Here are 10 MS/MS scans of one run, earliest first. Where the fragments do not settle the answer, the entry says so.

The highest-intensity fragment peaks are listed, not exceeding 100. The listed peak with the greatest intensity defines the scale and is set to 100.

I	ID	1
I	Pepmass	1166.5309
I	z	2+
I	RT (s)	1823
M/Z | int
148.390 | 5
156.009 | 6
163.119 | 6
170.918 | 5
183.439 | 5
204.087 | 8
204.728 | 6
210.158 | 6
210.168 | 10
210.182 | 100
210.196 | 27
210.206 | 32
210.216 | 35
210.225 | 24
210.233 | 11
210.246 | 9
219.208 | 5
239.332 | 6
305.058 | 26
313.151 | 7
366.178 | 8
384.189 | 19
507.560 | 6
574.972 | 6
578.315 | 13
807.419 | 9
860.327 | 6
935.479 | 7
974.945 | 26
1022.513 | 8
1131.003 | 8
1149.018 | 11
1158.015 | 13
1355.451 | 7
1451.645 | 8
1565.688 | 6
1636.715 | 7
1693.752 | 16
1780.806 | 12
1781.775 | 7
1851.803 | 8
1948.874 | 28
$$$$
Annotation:
313.151 internal-PNT
366.178 b4-H2O
384.189 b4
578.315 y6
807.419 y8
935.479 y9
974.945 y21²⁺
1022.513 y10
1131.003 y24²⁺
1158.015 parent-NH3²⁺
1451.645 y15
1565.688 y16
1636.715 y17
1693.752 y18
1780.806 y19
1851.803 y20
1948.874 y21
Likeliest peptide: APNTPASGANGD(-h2o)GSMSQTQSGSTVK (55%) or APNTPASGANGDGS(-h2o)MSQTQSGSTVK (30%) or something else (15%)

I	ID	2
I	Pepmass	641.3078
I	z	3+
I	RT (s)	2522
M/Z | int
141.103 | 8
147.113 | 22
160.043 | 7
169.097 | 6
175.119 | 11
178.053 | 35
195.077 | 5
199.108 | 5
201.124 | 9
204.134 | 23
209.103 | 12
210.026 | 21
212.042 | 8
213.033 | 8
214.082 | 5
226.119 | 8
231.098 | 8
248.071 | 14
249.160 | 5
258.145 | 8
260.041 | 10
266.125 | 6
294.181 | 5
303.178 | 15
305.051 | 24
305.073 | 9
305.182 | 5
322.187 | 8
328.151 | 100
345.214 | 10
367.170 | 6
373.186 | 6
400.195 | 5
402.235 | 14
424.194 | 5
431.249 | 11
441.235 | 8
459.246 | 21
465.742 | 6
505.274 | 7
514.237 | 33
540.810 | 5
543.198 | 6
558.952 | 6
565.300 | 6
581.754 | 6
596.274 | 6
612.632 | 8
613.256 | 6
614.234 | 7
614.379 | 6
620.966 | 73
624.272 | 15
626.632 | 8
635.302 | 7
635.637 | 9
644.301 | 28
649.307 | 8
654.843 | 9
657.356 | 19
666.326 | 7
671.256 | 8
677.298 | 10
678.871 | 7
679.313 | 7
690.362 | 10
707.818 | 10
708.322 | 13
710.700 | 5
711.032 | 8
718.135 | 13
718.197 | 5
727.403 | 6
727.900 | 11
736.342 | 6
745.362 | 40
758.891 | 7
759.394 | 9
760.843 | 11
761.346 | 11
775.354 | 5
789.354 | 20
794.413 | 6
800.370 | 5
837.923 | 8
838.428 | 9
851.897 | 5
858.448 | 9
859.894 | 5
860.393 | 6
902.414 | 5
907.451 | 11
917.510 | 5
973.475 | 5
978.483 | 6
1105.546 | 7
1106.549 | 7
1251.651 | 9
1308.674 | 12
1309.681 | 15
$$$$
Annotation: no ion series assigned
Likeliest peptide: no peptide assigned

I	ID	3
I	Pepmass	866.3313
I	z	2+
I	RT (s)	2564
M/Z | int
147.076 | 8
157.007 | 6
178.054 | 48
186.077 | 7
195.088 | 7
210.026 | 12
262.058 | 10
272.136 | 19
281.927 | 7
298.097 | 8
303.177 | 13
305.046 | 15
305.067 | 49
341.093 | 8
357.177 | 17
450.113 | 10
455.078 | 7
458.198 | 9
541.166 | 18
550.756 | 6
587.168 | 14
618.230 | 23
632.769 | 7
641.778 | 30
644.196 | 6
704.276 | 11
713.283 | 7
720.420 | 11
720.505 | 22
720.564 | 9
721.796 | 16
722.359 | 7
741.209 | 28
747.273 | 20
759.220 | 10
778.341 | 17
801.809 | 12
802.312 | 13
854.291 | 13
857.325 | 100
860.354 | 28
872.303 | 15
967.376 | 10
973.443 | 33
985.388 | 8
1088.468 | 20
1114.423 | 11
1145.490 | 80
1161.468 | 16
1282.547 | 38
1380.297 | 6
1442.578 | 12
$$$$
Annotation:
195.088 internal-HG
272.136 y2
298.097 internal-C(cam)H
450.113 b3
458.198 y4
587.168 b4
618.230 y5
632.769 y11-H2O²⁺
641.778 y11²⁺
644.196 b5
713.283 y12-NH3²⁺
721.796 y12²⁺
741.209 b6-H2O
747.273 y6
759.220 b6
801.809 y13²⁺
802.312 y13²⁺ M+1
854.291 b7-H2O
857.325 parent-H2O²⁺
860.354 y7
872.303 b7
967.376 b8-H2O
973.443 y8
985.388 b8
1088.468 y9
1114.423 b9
1145.490 y10
1282.547 y11
1442.578 y12
Likeliest peptide: EC(cam)C(cam)HGDLLEC(cam)ADD(-h2o)R (85%) or something else (15%)

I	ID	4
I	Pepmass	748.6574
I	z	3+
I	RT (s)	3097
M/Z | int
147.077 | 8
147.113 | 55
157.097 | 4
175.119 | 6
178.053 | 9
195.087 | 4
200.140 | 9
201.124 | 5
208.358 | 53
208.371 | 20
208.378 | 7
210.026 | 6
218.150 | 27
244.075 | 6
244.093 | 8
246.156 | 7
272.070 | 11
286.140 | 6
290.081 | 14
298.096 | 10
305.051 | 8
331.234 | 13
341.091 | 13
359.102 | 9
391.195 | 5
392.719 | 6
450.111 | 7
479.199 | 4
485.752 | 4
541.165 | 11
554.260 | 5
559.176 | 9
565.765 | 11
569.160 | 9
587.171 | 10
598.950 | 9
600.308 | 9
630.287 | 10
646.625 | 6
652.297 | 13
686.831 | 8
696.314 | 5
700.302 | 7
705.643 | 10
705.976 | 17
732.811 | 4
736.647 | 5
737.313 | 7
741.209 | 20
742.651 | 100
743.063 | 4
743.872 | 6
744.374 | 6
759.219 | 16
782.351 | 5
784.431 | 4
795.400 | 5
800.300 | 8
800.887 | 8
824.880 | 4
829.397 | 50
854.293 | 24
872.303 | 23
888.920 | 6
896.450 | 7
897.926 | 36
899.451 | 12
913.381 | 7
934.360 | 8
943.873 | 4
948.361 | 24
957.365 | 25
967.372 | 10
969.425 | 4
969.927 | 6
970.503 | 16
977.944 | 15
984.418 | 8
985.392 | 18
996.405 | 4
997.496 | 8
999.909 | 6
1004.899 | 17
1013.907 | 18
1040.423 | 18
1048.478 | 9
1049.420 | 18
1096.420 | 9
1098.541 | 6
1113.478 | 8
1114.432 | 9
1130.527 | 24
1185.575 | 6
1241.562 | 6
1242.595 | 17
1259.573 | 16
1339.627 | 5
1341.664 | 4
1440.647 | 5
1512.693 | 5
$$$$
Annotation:
147.113 y1
195.087 internal-HG
200.140 y2-H2O
201.124 y2-NH3
218.150 y2
272.070 b2-H2O
286.140 internal-GDL
290.081 b2
298.096 internal-C(cam)H
331.234 y3
392.719 y7²⁺
450.111 b3
485.752 y9²⁺
559.176 a4
565.765 y10²⁺
569.160 b4-H2O
587.171 b4
598.950 y16³⁺
630.287 y11²⁺
652.297 y17³⁺
686.831 y12²⁺
705.643 y18³⁺
705.976 y18³⁺ M+1
741.209 b6-H2O
742.651 parent-H2O³⁺
759.219 b6
784.431 y7
800.887 y14²⁺
829.397 y15²⁺
854.293 b7-H2O
872.303 b7
888.920 y16-H2O²⁺
897.926 y16²⁺
899.451 y8
948.361 b16-H2O²⁺
957.365 b16²⁺
967.372 b8-H2O
969.425 y17-NH3²⁺
969.927 y17-NH3²⁺ M+1
970.503 y9
977.944 y17²⁺
985.392 b8
1004.899 b17-H2O²⁺
1013.907 b17²⁺
1040.423 b18-H2O²⁺
1049.420 b18²⁺
1096.420 b9-H2O
1114.432 b9
1130.527 y10
1241.562 y11-H2O
1259.573 y11
Likeliest peptide: EC(cam)C(cam)HGDLLEC(cam)ADD(-h2o)RAELAK (60%) or EC(cam)C(cam)HGDLLEC(cam)ADDRAE(-h2o)LAK (25%) or something else (15%)

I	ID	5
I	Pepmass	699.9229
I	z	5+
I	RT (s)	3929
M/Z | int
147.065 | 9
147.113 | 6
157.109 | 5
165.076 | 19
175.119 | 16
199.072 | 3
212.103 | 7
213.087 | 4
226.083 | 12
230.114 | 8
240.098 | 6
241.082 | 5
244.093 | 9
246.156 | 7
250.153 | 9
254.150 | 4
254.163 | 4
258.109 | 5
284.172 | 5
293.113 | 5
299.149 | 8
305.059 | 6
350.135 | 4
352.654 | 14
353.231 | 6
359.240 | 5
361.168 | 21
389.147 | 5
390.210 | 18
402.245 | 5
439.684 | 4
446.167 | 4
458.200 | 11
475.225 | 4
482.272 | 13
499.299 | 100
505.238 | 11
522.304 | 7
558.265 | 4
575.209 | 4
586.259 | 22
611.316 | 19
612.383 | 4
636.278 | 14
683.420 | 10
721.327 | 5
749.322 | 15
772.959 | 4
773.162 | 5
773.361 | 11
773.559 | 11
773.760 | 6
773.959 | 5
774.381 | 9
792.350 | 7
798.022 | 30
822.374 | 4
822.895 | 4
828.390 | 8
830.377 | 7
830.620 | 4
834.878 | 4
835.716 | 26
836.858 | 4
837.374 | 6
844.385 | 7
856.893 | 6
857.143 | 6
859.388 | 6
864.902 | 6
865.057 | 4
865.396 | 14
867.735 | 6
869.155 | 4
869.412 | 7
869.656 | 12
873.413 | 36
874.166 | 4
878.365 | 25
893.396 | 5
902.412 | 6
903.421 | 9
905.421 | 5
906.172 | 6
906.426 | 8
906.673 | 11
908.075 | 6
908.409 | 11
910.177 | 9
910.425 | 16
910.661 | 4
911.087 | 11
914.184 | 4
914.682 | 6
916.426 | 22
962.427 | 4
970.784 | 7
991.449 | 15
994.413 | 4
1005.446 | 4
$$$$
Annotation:
157.109 y1-H2O
175.119 y1
246.156 y2
353.231 internal-RPV
359.240 y3
439.684 b7²⁺
458.200 b4
482.272 internal-RPVE
522.304 y4
558.265 a5
586.259 b5
721.327 a6
749.322 b6
798.022 y19³⁺
828.390 y13²⁺
835.716 y20³⁺
865.396 y7-NH3
873.413 y21³⁺
878.365 b7
916.426 y22³⁺
970.784 y23³⁺
991.449 b8
Likeliest peptide: ADRDQYELLCM(ox)DNTRRPVEEYEQCYLAR (85%) or something else (15%)

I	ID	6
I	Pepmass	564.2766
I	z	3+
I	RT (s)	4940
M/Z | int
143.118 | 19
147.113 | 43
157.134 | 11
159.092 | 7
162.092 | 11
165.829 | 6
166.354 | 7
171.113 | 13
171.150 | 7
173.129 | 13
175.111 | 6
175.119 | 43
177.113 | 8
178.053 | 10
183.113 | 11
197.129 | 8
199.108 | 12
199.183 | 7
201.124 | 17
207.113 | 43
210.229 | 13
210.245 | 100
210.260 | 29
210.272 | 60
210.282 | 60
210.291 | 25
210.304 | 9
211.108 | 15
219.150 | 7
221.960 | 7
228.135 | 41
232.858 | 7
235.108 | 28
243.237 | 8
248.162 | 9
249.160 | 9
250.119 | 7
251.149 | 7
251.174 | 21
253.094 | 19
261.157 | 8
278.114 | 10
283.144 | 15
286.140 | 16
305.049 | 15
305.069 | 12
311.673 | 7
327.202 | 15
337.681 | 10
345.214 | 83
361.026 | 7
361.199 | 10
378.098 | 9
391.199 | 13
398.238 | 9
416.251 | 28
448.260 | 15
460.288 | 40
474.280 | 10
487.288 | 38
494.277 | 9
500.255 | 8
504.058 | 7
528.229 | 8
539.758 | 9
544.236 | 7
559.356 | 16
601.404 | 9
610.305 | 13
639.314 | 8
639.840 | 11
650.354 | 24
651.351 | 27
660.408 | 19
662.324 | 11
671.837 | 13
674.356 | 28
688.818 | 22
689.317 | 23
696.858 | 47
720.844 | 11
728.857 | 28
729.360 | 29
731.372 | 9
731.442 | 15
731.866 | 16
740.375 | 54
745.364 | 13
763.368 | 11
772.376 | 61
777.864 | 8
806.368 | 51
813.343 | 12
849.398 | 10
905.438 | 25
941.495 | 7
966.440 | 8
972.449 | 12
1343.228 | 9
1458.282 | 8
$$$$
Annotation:
175.119 y1
207.113 a2
235.108 b2
460.288 y4
559.356 y5
639.840 y12-CH4SO²⁺
660.408 y6
671.837 y12²⁺
696.858 y13-CH4SO²⁺
728.857 y13²⁺
729.360 y13²⁺ M+1
731.442 y7
740.375 y14-CH4SO²⁺
763.368 y14-H2O²⁺
772.376 y14²⁺
813.343 b7
Likeliest peptide: FSNEEIAM(ox)ATVTALR + a sodium ion in place of a proton (+21.982 Da) (site open) (90%)

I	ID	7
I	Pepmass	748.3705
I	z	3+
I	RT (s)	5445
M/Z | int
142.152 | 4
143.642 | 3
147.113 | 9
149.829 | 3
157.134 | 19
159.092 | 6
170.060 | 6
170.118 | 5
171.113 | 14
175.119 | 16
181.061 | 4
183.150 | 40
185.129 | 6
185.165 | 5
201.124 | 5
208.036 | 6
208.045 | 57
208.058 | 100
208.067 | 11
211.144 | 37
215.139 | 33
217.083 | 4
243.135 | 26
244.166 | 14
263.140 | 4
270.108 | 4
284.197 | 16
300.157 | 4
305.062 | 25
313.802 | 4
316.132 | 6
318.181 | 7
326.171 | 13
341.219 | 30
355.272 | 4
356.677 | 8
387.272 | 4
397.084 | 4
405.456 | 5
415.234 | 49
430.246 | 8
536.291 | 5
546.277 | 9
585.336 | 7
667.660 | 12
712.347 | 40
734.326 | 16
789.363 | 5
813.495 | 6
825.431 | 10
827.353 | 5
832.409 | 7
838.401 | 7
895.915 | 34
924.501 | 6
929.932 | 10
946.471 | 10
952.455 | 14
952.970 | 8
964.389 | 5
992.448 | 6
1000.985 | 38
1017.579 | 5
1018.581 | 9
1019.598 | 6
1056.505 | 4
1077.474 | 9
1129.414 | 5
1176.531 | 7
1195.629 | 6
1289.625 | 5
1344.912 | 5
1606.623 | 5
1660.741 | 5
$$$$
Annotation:
147.113 y1
171.113 y3²⁺
215.139 a2
243.135 b2
244.166 y2
326.171 internal-PID
341.219 y3
356.677 y6²⁺
667.660 y18³⁺
712.347 y6
825.431 y7
838.401 y15²⁺
895.915 y16²⁺
924.501 y8
952.455 y17²⁺
1000.985 y18²⁺
1056.505 y19-H2O²⁺
Likeliest peptide: IEPIDVEEGDSIVLPC(cam)NPPK and a sodium ion in place of a proton (+21.982 Da), position not fixed by the fragments (90%)

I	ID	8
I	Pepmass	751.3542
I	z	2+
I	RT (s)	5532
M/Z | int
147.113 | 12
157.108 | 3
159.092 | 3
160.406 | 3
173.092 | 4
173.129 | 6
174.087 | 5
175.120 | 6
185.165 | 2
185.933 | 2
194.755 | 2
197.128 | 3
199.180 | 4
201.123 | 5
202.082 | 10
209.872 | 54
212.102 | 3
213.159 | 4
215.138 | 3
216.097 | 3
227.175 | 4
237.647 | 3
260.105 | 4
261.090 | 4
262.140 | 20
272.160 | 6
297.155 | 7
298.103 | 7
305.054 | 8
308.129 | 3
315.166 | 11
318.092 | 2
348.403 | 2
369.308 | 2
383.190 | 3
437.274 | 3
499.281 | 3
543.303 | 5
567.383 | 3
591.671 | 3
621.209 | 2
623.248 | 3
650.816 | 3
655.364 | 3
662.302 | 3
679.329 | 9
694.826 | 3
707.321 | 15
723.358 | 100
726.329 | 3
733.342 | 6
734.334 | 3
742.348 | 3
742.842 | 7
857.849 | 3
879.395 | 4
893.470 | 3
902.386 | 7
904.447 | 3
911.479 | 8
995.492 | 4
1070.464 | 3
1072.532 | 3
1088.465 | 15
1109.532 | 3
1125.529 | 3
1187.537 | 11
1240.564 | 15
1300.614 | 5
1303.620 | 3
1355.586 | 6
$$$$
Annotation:
147.113 y1
159.092 Imm-W
174.087 a2
202.082 b2
262.140 y2
297.155 b3-H2O
315.166 b3
650.816 y10²⁺
742.348 parent-H2O²⁺
742.842 parent-NH3²⁺
879.395 b7
902.386 y7
1070.464 y8-H2O
1088.465 y8
1125.529 b9
1187.537 y9
1240.564 b10
1300.614 y10
1355.586 b11
Likeliest peptide: NSIVWQEVFDDK with a sodium ion in place of a proton (+21.982 Da) (unlocalised) (90%)

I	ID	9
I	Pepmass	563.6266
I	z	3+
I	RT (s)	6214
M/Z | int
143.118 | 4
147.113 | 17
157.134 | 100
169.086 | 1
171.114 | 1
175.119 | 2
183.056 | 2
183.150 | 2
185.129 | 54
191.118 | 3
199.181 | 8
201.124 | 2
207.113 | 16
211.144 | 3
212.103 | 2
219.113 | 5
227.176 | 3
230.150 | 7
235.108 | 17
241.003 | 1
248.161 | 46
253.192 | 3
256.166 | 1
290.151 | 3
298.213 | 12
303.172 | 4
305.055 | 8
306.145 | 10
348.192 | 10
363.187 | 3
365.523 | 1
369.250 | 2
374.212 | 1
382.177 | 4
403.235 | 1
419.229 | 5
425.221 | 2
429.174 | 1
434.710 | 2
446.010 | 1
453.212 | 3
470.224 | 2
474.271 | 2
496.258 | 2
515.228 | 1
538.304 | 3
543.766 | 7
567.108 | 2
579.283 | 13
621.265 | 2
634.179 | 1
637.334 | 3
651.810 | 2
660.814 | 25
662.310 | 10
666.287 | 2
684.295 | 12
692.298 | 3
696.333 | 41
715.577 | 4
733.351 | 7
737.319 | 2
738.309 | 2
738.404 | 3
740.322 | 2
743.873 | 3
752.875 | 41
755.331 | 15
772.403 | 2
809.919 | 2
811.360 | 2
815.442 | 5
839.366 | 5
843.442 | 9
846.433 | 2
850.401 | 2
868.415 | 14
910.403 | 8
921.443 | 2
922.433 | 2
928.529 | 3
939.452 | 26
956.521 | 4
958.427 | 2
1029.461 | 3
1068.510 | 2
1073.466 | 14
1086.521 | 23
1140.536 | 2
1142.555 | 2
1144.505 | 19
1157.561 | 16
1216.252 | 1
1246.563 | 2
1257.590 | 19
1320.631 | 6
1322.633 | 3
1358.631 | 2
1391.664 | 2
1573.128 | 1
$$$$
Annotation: no ion series assigned
Likeliest peptide: no peptide assigned

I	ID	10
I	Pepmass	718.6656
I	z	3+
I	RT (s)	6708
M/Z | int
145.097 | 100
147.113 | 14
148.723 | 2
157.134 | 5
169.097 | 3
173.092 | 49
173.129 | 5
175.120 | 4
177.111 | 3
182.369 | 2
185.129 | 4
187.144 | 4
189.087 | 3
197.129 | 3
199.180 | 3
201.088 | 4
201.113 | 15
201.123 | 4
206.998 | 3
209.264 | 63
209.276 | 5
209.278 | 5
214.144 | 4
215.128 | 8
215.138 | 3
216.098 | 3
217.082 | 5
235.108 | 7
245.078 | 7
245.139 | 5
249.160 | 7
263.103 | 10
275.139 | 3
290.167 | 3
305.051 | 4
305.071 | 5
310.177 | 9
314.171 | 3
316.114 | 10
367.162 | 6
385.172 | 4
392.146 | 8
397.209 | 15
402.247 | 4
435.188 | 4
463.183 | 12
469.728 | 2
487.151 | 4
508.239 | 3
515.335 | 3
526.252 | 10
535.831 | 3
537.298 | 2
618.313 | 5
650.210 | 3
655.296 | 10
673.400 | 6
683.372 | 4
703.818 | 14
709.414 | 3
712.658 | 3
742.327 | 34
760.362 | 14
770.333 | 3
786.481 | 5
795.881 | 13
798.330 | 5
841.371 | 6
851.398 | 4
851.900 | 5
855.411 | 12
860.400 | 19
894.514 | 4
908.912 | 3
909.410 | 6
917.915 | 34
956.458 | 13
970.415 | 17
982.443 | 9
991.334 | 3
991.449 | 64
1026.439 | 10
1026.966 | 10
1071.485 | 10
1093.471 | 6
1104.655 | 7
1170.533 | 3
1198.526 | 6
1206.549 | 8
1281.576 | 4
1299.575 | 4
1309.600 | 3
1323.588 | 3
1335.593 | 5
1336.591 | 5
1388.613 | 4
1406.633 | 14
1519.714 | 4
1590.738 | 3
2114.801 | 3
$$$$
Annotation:
145.097 a2
147.113 y1
157.134 internal-AI-CO
173.092 b2
173.129 internal-LS-CO
185.129 internal-AI
187.144 internal-TL-CO
189.087 internal-SE-CO
197.129 internal-TL-H2O
201.088 internal-EA
201.123 internal-LS
215.138 internal-TL
217.082 internal-SE
235.108 internal-FD-CO
245.078 internal-DE
263.103 internal-FD
310.177 y2
314.171 internal-EAI
316.114 internal-DEA
392.146 internal-FDE
397.209 y3
435.188 b4
463.183 internal-AFDE
469.728 y8-H2O²⁺
508.239 y4-H2O
526.252 y4
655.296 y5
703.818 y12²⁺
712.658 parent-H2O³⁺
742.327 y6
760.362 y13²⁺
795.881 y14²⁺
851.398 y15-H2O²⁺
851.900 y15-H2O²⁺ M+1
855.411 y7
860.400 y15²⁺
908.912 y16-H2O²⁺
909.410 y16-NH3²⁺
917.915 y16²⁺
956.458 y8
982.443 y17-H2O²⁺
991.449 y17²⁺
1026.966 y18²⁺
1093.471 y9
1170.533 a11
1198.526 b11
1206.549 y10
1299.575 b12
1335.593 y11
1336.591 y11 M+1
1388.613 y12-H2O
1406.633 y12
1519.714 y13
Likeliest peptide: TAFDEAIAELDTLSEESYK with a sodium ion in place of a proton (+21.982 Da); the site is not settled (90%)

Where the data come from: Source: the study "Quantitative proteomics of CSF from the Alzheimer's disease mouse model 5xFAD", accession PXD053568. Sample from Mus musculus. The sample: material: cerebrospinal fluid. Digestion enzyme: trypsin. Mass spectrometer Q Exactive HF, fragmentation HCD.